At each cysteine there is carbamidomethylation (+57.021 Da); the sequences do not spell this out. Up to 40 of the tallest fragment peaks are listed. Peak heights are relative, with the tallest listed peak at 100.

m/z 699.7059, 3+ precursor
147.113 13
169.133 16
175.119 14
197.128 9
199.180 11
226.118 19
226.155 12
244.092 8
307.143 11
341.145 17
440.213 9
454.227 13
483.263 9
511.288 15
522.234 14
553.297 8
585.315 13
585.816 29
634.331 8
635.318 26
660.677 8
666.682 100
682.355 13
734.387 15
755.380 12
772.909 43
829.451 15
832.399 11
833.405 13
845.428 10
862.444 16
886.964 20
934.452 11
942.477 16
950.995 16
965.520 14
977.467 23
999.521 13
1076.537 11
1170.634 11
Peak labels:
y1	147.11
a2	169.13
b2	197.13
internal PQ	226.12
internal PK	226.16
internal QD	244.09
y2	307.14
internal PQD	341.15
b4	440.21
internal PQDL	454.23
b9^2	511.29
y4	522.23
b5	553.30
y16^3	634.33
y5	635.32
y17^3	666.68
y6	734.39
y13^2	772.91
y14^2	829.45
y7	862.44
y15^2	886.96
y16-NH3^2	942.48
y16^2	951.00
y8	977.47
y17^2	999.52
y9	1076.54
Sequence: VPQDLPKDKVDQVINTCK
Confidence: 0.99
Theoretical neutral mass: 2096.0936 Da
Error: +1.1 ppm
Cleavages seen: 13 of 17
Protein: Putative odorant binding protein 18 (OBP18, G8B1M3)
Protein's organism: Nasonia vitripennis
Order taken from the database: P6-K9, N15-T16

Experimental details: The specimen is from Nasonia vitripennis. Digest: trypsin. Recorded on Q Exactive HF.